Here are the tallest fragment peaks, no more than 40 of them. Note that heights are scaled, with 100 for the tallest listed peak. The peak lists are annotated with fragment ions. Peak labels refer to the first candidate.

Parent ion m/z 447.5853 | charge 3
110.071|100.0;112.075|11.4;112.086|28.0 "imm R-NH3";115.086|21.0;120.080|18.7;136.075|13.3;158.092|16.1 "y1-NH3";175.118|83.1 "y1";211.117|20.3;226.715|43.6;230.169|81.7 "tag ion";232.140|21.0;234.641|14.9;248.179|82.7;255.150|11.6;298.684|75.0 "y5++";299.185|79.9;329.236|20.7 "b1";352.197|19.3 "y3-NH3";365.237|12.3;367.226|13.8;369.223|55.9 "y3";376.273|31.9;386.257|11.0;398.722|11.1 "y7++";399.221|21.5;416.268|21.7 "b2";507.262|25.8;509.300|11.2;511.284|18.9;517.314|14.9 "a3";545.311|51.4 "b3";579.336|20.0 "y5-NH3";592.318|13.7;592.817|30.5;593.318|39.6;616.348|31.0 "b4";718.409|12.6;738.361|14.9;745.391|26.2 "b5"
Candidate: (tmt)-VSEAEARPPR
Confidence: 0.99
Modified residues: a TMT 6/10/11-plex tag on the N-terminus; Formula: C54[13C]4H98N17[15N]O18; Calculated mass: 1339.7411 Da; Precursor mass error: -5.2 ppm; Share of listed intensity explained: 44%; Bond coverage: 7 of 9; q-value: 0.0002

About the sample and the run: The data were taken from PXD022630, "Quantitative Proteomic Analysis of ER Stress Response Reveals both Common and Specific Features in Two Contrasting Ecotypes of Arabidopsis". Species sampled: Arabidopsis thaliana. The study compares the proteome response to endoplasmic reticulum stress, induced by tunicamycin, in seedlings of two Arabidopsis ecotypes (Col and Ler) differing in stress sensitivity, with a bzip28 bzip60 double mutant in the Col background as a further control. Untreated and treated seedlings were analysed in three biological replicates using TMT isobaric labelling, so each run holds a mix of conditions. The sample: material: whole seedlings. Digestion was done with trypsin. The mass spectrometer used was Q Exactive, with HCD as the fragmentation method.